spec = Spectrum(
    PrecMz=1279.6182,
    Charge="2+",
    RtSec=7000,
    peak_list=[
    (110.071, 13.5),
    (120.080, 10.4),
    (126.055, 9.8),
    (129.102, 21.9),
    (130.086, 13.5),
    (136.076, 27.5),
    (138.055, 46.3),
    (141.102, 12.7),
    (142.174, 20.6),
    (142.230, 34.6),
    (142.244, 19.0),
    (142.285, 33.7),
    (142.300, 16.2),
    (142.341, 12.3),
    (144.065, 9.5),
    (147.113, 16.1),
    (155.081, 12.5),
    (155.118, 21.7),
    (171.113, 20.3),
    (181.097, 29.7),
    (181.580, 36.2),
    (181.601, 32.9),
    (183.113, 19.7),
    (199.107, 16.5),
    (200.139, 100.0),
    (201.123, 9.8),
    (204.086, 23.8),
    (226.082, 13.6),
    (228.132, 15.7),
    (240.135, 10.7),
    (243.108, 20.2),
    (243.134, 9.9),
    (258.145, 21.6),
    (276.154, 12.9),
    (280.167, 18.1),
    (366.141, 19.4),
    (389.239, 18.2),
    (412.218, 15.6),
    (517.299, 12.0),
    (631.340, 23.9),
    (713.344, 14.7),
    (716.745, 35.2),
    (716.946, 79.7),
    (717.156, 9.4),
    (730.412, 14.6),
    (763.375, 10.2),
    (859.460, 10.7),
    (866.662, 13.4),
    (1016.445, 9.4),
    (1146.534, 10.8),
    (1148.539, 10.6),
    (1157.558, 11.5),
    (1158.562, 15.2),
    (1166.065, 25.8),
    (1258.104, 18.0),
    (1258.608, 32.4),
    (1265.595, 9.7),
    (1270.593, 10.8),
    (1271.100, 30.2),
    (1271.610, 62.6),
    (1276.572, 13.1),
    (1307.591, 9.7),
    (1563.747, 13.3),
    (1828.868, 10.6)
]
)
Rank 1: none found
Measured neutral mass: 2557.222 Da

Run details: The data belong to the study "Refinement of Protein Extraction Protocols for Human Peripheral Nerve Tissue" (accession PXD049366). The sample is from Homo sapiens. Experimental condition: material: sural nerve tissue, fresh frozen; extract: RIPA buffer then 8 M urea, Bullet Blender; dose: 10000 µg tissue. Proteins were subjected to digestion with trypsin. Spectra were recorded on Orbitrap Eclipse using HCD fragmentation.